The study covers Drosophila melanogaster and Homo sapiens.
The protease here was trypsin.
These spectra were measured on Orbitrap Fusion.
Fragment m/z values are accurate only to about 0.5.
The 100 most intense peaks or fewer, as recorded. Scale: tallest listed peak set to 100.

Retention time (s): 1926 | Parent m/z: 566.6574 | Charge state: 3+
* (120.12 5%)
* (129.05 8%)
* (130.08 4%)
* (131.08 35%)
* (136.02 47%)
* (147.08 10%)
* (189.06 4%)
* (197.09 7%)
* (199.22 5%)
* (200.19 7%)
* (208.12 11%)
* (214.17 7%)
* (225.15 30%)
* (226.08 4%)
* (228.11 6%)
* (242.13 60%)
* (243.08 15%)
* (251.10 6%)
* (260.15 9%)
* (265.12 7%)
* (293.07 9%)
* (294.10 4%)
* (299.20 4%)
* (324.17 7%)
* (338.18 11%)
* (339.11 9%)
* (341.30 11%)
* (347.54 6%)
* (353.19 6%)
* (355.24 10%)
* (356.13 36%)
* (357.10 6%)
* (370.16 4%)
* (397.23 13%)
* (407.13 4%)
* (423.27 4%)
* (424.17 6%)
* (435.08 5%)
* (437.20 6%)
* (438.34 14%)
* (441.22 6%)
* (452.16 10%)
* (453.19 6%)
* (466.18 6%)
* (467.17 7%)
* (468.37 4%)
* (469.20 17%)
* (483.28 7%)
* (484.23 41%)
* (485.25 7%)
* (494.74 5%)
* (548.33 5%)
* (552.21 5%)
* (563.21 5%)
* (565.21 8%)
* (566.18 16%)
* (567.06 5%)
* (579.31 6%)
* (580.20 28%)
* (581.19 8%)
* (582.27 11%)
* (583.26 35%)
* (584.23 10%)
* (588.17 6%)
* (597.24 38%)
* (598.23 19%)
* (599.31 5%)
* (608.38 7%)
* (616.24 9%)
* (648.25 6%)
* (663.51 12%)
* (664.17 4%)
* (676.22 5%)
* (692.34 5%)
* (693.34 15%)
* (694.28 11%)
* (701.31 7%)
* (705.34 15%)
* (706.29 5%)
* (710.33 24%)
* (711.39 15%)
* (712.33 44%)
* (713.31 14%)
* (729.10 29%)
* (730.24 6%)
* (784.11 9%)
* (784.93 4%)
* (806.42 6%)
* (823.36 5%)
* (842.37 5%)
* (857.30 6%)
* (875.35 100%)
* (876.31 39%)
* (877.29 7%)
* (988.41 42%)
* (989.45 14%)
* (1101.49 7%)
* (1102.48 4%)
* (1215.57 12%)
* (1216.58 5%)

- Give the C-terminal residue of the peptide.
  Lysine (K)

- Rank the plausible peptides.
  LQLQNLLYEVSHLK 99%

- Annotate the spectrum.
  129.05	y1-H2O
136.02	immonium Y
147.08	y1
214.17	a2
242.13	b2 or y2-H2O
260.15	y2
338.18	b3-NH3
355.24	b3
397.23	y3
438.34	y7++
467.17	y4-NH3
483.28	b4
484.23	y4
485.25	y4 13C
494.74	y8++
579.31	b5-H2O
580.20	b5-NH3
581.19	b5-NH3 13C
583.26	y5
584.23	y5 13C
597.24	b5
598.23	b5 13C
663.51	y11-H2O++
692.34	b6-H2O
693.34	b6-NH3
710.33	b6
712.33	y6
713.31	y6 13C
729.10	y12++
806.42	b7-NH3
823.36	b7
875.35	y7
876.31	y7 13C
988.41	y8
989.45	y8 13C
1101.49	y9
1102.48	y9 13C
1215.57	y10
1216.58	y10 13C

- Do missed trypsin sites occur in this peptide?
  It has none.

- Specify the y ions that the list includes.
  y1, y2, y3, y4, y5, y6, y7, y8, y9, y10 and y12.